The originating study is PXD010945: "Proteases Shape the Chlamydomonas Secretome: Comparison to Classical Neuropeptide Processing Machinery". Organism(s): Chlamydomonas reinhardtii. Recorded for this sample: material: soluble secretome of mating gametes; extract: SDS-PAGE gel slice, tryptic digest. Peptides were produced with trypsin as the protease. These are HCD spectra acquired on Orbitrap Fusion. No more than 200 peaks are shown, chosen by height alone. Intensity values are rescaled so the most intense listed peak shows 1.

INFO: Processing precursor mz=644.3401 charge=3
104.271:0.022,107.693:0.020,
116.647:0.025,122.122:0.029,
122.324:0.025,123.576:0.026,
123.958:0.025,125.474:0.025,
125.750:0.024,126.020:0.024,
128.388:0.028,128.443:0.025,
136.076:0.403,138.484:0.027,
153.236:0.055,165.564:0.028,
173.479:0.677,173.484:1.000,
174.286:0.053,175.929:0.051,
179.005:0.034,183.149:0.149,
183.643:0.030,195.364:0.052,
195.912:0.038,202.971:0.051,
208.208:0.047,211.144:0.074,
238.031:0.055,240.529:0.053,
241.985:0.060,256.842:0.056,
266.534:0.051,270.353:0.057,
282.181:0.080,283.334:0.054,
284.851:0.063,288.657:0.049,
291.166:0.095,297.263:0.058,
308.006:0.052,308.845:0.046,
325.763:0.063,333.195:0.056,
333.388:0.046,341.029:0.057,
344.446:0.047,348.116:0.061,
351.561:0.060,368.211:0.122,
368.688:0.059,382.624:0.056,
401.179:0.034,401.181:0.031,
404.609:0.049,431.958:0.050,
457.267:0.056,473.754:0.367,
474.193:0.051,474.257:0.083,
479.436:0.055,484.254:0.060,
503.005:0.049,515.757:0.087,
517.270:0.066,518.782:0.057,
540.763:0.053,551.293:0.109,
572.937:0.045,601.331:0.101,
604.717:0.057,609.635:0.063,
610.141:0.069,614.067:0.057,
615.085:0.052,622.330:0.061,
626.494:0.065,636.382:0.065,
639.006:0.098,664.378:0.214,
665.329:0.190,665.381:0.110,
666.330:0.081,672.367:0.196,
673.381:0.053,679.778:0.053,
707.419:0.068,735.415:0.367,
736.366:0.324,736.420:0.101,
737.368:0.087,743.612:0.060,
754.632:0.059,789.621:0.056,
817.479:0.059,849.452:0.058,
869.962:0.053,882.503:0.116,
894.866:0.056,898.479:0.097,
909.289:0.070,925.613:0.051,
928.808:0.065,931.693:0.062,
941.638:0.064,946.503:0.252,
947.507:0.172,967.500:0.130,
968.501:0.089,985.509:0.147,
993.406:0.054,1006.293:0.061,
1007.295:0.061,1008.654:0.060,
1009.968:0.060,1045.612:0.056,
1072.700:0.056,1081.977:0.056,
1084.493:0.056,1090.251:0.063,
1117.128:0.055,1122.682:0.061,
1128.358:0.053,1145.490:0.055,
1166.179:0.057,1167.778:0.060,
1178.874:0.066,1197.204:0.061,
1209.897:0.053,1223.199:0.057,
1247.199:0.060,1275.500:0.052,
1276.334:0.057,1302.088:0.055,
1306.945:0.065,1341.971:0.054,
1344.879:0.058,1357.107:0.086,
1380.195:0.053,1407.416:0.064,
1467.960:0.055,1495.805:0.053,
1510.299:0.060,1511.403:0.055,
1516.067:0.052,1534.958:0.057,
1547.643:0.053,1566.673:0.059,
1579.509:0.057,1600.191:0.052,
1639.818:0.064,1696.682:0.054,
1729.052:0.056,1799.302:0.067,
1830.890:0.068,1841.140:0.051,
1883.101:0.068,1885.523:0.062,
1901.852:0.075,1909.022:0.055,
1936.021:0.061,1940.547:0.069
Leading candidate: HNVSLLAYSPLAGGM[Oxidation]LSGK
Confidence: 99%
Chemical formula: C85H139N23O26S
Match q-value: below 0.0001
From protein: NADP-dependent oxidoreductase domain-containing protein (CHLRE_10g461900v5, A0A2K3DBZ5)
Protein positions: 272-290
Measured neutral mass: 1929.998 Da
Order taken from the database: H1-L5, G13-L16, S17-K19
Peak labels:
immonium Y 136.08
y10++ 473.75
b7 735.42
y8 736.37
y10 946.50
b6 664.38
y8-CH4SO 672.37
y7 665.33
y10 M+1 947.51
b9 985.51
b9-H2O 967.50
b7++ 368.21
y10-CH4SO 882.50
b6 M+1 665.38
b5 551.29
b7 M+1 736.42
y7-CH4SO 601.33
b8 898.48
y3 291.17
b9-H2O M+1 968.50
y8 M+1 737.37
y10++ M+1 474.26
y7 M+1 666.33
int(PLA) 282.18
a7 707.42
y11++ 517.27
a6 636.38
b9-H2O++ 484.25
y8++ 368.69
y9 849.45